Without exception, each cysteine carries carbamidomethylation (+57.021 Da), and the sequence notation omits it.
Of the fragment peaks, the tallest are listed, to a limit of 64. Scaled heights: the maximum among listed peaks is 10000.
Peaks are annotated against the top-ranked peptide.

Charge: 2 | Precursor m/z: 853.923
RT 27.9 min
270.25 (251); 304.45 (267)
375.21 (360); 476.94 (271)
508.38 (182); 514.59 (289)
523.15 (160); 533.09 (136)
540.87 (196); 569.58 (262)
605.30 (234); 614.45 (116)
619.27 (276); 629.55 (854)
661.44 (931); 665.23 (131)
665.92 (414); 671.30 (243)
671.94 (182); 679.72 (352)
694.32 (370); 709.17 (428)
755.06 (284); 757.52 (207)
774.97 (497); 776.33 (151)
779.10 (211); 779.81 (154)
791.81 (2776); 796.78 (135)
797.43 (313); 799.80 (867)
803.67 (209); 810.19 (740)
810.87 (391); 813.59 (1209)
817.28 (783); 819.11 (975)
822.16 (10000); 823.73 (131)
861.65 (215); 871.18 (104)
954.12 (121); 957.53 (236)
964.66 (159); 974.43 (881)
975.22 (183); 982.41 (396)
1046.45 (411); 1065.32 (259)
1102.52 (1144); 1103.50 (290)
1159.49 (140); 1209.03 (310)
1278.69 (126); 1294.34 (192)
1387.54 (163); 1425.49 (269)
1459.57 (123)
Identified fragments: 605.30 [b5+] | 661.44 [y5+] | 957.53 [y8-NH3+] | 974.43 [y8+] | 1046.45 [b9+] | 1102.52 [y9+] | 1103.50 [y9+ isotope]
Proposed sequence: TM[Oxidation]ENLKQGQFTHTR, strong
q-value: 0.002
Residues whose order the peaks leave open: T1-L5, Q7-Q9, F10-R14

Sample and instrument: Derived from Mus musculus. The sample: material: heart ventricle lysate. For digestion, trypsin was used. Fragmentation by CID; spectra measured on LTQ Orbitrap Discovery. Fragment masses are of low resolution, good to about 0.5 m/z.